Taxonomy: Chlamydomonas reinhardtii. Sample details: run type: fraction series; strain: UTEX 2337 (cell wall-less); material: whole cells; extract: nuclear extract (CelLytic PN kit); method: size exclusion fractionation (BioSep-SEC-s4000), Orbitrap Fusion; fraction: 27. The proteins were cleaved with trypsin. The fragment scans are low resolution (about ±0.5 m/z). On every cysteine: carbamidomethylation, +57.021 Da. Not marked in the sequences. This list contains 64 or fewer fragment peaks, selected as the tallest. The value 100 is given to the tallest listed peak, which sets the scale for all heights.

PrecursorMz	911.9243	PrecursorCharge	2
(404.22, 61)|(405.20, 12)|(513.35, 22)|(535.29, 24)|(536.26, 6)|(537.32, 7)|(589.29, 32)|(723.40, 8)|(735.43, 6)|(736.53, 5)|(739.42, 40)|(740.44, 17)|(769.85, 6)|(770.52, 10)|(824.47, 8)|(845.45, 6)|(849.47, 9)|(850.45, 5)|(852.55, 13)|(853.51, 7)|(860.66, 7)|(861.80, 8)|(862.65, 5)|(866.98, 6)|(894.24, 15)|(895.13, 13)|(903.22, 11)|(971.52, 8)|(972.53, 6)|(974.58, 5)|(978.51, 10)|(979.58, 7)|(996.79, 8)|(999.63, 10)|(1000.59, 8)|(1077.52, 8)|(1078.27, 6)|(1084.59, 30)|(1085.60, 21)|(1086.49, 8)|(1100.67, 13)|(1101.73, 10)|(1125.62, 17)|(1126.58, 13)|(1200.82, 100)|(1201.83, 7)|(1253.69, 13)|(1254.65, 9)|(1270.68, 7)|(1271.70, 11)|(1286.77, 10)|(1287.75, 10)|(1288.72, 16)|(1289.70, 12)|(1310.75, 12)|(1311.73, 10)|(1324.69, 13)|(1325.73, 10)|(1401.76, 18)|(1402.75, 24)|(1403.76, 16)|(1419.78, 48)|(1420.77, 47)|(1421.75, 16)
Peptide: ALDQAAQFENSIMPCK - very high
Modified residues: only the fixed ones | Chemical formula: C77H123N21O26S2 | Mass error: -2.7 ppm | Share of listed intensity explained: 45% | Bond coverage: 8 of 15 | Protein match: adenylate kinase (CHLRE_01g029750v5, A0A2K3E6L7) | Organism: Chlamydomonas reinhardtii | Measured neutral mass: 1821.834 Da | Residues whose order the peaks leave open: A1-A5, S11-I12, P14-K16
Annotation: [(404.22, "y3"), (405.20, "y3 13C"), (535.29, "y4"), (536.26, "y4 13C"), (735.43, "y6"), (845.45, "b8"), (849.47, "y7"), (850.45, "y7 13C"), (903.22, "prec-H2O^2+"), (974.58, "b9"), (978.51, "y8"), (979.58, "y8 13C"), (1125.62, "y9"), (1126.58, "y9 13C"), (1253.69, "y10"), (1254.65, "y10 13C"), (1270.68, "b12-H2O"), (1271.70, "b12-NH3"), (1288.72, "b12"), (1289.70, "b12 13C"), (1324.69, "y11"), (1325.73, "y11 13C"), (1401.76, "b13-H2O"), (1402.75, "b13-NH3"), (1403.76, "b13-NH3 13C"), (1419.78, "b13"), (1420.77, "b13 13C")]